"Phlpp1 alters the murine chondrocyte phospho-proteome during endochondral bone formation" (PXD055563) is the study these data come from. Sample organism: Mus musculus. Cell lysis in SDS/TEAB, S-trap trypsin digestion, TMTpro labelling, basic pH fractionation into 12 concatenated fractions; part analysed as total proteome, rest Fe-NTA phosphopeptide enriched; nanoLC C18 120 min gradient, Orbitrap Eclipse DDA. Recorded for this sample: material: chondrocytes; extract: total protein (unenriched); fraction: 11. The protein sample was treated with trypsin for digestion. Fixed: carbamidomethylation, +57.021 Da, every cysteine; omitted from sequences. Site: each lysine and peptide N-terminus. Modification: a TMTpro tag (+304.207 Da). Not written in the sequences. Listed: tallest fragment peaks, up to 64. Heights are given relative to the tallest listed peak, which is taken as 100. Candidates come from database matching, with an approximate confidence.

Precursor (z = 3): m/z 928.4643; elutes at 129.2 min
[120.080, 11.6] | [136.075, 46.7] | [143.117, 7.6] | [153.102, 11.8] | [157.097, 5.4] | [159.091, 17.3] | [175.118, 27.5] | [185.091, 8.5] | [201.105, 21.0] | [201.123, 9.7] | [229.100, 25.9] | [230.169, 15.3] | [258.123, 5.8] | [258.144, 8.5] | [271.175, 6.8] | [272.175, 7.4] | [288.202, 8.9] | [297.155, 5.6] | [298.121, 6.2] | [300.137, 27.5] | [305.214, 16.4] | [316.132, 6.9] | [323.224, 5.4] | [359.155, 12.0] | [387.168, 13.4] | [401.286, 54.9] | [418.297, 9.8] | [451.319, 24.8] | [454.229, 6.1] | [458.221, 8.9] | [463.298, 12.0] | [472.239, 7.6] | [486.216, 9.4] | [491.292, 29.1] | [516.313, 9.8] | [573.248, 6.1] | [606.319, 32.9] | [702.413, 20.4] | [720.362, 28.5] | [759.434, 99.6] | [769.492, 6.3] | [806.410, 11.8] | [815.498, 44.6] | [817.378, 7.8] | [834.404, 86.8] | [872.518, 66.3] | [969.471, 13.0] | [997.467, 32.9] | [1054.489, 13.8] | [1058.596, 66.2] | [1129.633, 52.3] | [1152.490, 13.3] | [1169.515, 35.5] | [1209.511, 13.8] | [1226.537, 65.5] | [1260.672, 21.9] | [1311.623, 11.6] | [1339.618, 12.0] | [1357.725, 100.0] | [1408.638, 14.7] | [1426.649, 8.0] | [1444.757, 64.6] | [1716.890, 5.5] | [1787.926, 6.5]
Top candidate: WDNNYGDGISPMAWIGSVDILR [99%]
Modified residues: only the fixed ones
Intensity explained: 87%
Cleavages seen: 20 of 21
Protein match: Protein-glutamine gamma-glutamyltransferase 2 (Tgm2, P21981)
Protein's organism: Mus musculus
Measured neutral mass: 2782.371 Da
Residues whose order the peaks leave open: S17-V18
What each peak is: 1357.725 y(12); 759.434 y(7); 834.404 b(4); 872.518 y(8); 1058.596 y(9); 1226.537 b(8); 1444.757 y(13); 401.286 y(3); 1129.633 y(10); 136.075 Imm-Y; 1169.515 b(7); 606.319 b(2); 997.467 b(5); 491.292 b(1); 720.362 b(3); 300.137 PMA internal; 175.118 y(1); 229.100 PM internal; 1260.672 y(11); 201.105 PM-CO internal; 702.413 y(6); 159.091 Imm-W; 305.214 whole tag; 1408.638 b(10)-H2O; 1054.489 b(6); 1209.511 b(8)-NH3; 387.168 SPMA internal; 1152.490 b(7)-NH3; 969.471 a(5); 1339.618 b(9); 359.155 GSVD internal; 463.298 a(1); 806.410 a(4); 1311.623 a(9); 516.313 y(4); 201.123 IS internal; 486.216 PMAW internal; 288.202 y(2); 185.091 SP internal; 258.144 GIS internal; 1426.649 b(10); 817.378 b(4)-NH3; 316.132 SPM internal; 271.175 y(2)-NH3; 298.121 SPM-H2O internal; 258.123 AW internal; 157.097 SP-CO internal